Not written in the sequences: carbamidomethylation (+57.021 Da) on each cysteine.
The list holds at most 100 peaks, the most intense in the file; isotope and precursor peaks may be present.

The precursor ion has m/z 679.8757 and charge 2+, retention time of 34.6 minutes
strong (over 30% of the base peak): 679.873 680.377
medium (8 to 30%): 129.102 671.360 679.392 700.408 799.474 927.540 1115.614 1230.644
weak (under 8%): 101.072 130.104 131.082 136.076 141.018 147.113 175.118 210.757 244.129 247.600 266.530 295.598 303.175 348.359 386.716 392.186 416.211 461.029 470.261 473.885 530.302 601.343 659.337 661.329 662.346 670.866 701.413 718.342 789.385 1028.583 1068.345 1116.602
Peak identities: 101.072 = Q immonium | 175.118 = y1 | 244.129 = b2 | 303.175 = y2 | 416.211 = int(STQV) | 530.302 = y4 | 601.343 = y5 | 659.337 = b6 | 670.866 = prec-H2O 2+ | 671.360 = prec-NH3 2+ | 679.873 = prec 2+ | 680.377 = prec 2+ M+1 | 700.408 = y6 | 701.413 = y6 M+1 | 799.474 = y7 | 927.540 = y8 | 1028.583 = y9 | 1115.614 = y10 | 1230.644 = y11
Sequence: KDSTQVVANLQR
Confidence: 99%
Mods: none; Molecular formula: C56H99N19O20; Monoisotopic mass: 1357.7314 Da; Share of listed intensity explained: 72%; Bond coverage: 10 of 11; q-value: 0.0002

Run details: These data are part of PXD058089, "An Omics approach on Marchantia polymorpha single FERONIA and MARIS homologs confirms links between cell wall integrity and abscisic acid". The sample comes from Marchantia polymorpha. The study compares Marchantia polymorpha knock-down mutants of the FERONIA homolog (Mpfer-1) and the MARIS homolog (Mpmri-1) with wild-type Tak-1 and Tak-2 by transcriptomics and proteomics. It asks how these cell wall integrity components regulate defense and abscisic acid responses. The sample: run type: fraction series; material: thallus with rhizoids; pooled conditions: Tak-1, Tak-2, Mpfer-1, Mpmri-1; extract: strong cation exchange fractionation; fraction: SCX fraction 6. The digestion used trypsin. Acquired on Q Exactive Plus with HCD.